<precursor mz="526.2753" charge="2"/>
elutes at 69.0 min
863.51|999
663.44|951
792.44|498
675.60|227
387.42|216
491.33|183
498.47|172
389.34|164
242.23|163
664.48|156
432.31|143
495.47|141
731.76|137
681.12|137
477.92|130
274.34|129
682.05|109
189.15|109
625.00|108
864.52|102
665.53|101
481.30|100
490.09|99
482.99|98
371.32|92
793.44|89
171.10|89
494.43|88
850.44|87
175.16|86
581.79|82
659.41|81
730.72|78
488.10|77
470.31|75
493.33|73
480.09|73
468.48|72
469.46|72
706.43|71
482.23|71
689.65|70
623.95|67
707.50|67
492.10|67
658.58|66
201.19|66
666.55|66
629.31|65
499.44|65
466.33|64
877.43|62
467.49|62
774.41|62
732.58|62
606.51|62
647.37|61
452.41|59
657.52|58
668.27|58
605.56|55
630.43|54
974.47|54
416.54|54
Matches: {"STAEFEIVR": "99%"}
Mods: none
Precursor error: +1.4 ppm
Intensity explained: 54%
Backbone bonds with an ion: 7 of 8
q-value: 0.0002
Protein match: Actin-related protein 1 (Arp1, P45889)
Location: 207-215
Species: Drosophila melanogaster
Order not fixed by the main ion series: F5-E6
Identified fragments:
863.51|999 <y7+>
663.44|951 <y5+>
792.44|498 <y6+>
675.60|227 <?>
387.42|216 <y3+>
491.33|183 <?>
498.47|172 <y4-H2O+>
389.34|164 <b4+>
242.23|163 <b3-H2O+>
664.48|156 <y5+ iso1>
432.31|143 <y7++>
495.47|141 <?>
731.76|137 <?>
681.12|137 <?>
477.92|130 <?>
274.34|129 <y2+>
682.05|109 <?>
189.15|109 <b2+>
625.00|108 <?>
864.52|102 <y7+ iso1>
665.53|101 <?>
481.30|100 <?>
490.09|99 <?>
482.99|98 <y8++>
371.32|92 <b4-H2O+>
793.44|89 <y6+ iso1>
171.10|89 <b2-H2O+>
494.43|88 <?>
850.44|87 <?>
175.16|86 <y1+>
581.79|82 <?>
659.41|81 <?>
730.72|78 <?>
488.10|77 <?>
470.31|75 <?>
493.33|73 <?>
480.09|73 <?>
468.48|72 <?>
469.46|72 <?>
706.43|71 <?>
482.23|71 <?>
689.65|70 <?>
623.95|67 <?>
707.50|67 <?>
492.10|67 <?>
658.58|66 <?>
201.19|66 <?>
666.55|66 <?>
629.31|65 <?>
499.44|65 <?>
466.33|64 <?>
877.43|62 <b8+>
467.49|62 <?>
774.41|62 <y6-H2O+>
732.58|62 <?>
606.51|62 <?>
647.37|61 <b6-H2O+>
452.41|59 <?>
657.52|58 <?>
668.27|58 <?>
605.56|55 <?>
630.43|54 <?>
974.47|54 <?>
416.54|54 <?>

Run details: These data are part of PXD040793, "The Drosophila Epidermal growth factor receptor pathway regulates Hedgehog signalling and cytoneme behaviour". The sample material stems from Drosophila melanogaster. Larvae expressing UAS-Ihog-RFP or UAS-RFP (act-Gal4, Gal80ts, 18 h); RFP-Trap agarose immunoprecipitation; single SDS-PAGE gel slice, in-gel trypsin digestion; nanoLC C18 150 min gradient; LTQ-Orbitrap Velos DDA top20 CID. Recorded for this sample: material: whole larvae; genotype: act-Gal4, Gal80ts > UAS-Ihog-RFP; treatment: RFP-Trap pull-down of Ihog-RFP; time: 18 h transgene expression; extract: RFP-Trap immunoprecipitate. Digested with trypsin. Recorded with CID fragmentation (instrument: LTQ Orbitrap Velos). Expect fragment mass errors of up to 0.5 m/z.